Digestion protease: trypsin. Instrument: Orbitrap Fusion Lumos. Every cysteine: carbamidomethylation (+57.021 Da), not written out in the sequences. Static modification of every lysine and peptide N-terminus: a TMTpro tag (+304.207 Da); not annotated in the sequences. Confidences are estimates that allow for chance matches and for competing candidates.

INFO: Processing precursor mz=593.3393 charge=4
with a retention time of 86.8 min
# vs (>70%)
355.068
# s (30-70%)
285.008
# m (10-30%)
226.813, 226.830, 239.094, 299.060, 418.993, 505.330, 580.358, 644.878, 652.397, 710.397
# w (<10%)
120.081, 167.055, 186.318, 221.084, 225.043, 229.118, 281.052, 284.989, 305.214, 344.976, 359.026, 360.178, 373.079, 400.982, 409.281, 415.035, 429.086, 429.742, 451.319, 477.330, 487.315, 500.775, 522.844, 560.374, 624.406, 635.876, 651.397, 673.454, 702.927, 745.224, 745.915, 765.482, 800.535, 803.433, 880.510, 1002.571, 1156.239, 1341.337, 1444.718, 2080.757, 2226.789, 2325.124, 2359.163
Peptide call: SLFLDAMEDVQPLKR
Est. probability: 0.99
PTMs: only the fixed ones; Mass error: +0.3 ppm; Intensity explained: 32%; Cleavages seen: 9 of 14; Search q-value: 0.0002; Order taken from the database: S1-L2, V10-Q11, P12-R15
Peak assignments:
120.081 → imm. F
305.214 → whole tag
409.281 → y4 2+
477.330 → a2
487.315 → b2-H2O
505.330 → b2
522.844 → y6 2+
580.358 → y7 2+
624.406 → a3
635.876 → y8-H2O 2+
644.878 → y8 2+
652.397 → b3
710.397 → y9 2+
745.915 → y10 2+
765.482 → b4
800.535 → y4-NH3
803.433 → y11 2+
880.510 → b5